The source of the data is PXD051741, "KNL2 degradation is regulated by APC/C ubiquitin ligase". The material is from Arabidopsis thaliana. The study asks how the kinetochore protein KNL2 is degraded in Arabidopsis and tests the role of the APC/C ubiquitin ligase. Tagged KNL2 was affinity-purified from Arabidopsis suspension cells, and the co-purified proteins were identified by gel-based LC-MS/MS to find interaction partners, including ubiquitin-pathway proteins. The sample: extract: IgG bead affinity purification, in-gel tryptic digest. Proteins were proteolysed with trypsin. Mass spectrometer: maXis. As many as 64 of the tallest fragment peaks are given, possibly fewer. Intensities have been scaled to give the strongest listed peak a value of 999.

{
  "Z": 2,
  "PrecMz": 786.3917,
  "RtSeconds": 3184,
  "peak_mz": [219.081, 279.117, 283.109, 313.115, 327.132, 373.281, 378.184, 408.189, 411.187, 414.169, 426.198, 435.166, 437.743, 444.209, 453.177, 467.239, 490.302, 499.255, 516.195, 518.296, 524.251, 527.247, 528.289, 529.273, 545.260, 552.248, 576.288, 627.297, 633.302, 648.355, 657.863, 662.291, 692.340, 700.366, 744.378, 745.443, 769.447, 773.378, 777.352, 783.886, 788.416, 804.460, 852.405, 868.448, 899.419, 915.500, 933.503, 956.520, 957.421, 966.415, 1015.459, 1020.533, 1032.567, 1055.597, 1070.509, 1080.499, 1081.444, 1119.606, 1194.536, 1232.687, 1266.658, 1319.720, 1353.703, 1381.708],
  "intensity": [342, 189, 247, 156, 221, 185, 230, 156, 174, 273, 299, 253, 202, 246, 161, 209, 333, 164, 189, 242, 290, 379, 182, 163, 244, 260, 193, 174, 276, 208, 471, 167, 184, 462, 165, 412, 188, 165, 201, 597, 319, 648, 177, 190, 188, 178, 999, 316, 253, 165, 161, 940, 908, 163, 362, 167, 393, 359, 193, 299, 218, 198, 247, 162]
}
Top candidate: M[Oxidation]ASFVGAM[Oxidation]AISDLVK
Assignment confidence: 90%
Modified residues: oxidation on M1 and oxidation on M8 | Elemental formula: C68H114N16O22S2 | Monoisotopic mass: 1570.7735 Da | Bond coverage: 5 of 14 | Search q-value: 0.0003 | From protein: T-complex protein 1 subunit beta (CCT2, Q940P8) | Taxon: Arabidopsis thaliana
Labelled peaks:
b2	219.081
b4-H2O	435.166
y8-H2O^2	437.743
b4	453.177
a5	524.251
b5	552.248
b7-H2O	662.291
y7	745.443
y10	1020.533
b11-H2O	1080.499
y11	1119.606
y12	1266.658
y13	1353.703